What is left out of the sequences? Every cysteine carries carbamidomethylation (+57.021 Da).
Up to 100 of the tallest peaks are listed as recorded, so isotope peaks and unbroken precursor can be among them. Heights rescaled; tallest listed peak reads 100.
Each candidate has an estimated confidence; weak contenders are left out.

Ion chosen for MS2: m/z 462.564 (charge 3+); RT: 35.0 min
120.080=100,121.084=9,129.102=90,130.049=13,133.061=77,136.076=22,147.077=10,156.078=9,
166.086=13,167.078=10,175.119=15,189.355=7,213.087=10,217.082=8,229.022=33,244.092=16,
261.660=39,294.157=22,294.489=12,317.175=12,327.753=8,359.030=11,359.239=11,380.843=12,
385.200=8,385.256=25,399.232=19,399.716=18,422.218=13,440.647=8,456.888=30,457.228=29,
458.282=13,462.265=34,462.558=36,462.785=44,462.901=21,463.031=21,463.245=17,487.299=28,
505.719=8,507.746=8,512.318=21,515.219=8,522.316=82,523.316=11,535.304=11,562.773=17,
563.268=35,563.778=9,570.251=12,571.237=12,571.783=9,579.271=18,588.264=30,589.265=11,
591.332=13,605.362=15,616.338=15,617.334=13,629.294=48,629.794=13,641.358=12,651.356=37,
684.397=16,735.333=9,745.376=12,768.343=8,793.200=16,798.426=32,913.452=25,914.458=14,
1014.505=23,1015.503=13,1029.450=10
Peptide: KDQTDFEHRIP
Probability: 0.99
Molecular formula: C60H92N18O20 | Monoisotopic mass: 1384.6735 Da | Share of listed intensity explained: 45% | Backbone bonds with an ion: 9 of 10 | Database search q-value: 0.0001 | Neutral mass: 1384.670 Da | Order taken from the database: I10-P11
Annotated peaks: 120.080 is Imm-F, 121.084 is Imm-F isotope, 217.082 is internal TD, 244.092 is internal DQ, 261.660 is y4 2+, 317.175 is y5-H2O 2+, 385.256 is y3, 399.716 is y6 2+, 456.888 is parent-NH3 3+, 522.316 is y4, 523.316 is y4 isotope, 562.773 is y9-H2O 2+, 563.268 is y9-NH3 2+, 570.251 is b5-H2O, 571.237 is b5-NH3, 571.783 is y9 2+, 579.271 is b9 2+, 588.264 is b5, 589.265 is b5 isotope, 629.294 is y10 2+, 629.794 is y10 2+ isotope, 651.356 is y5, 735.333 is b6, 798.426 is y6, 913.452 is y7, 914.458 is y7 isotope, 1014.505 is y8, 1015.503 is y8 isotope
Likely interfering peptide: KQAALEEEQARL [z=3] - 359.239 is y3, 399.232 is b4, 487.299 is y4, 512.318 is b5, 616.338 is y5, 641.358 is b6

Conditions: Sample source (organism): Homo sapiens. The sample: material: frontal cortex; clinical group: Alzheimer's disease. For digestion, Lys-N was used. Instrument: Orbitrap Eclipse (fragmentation by HCD).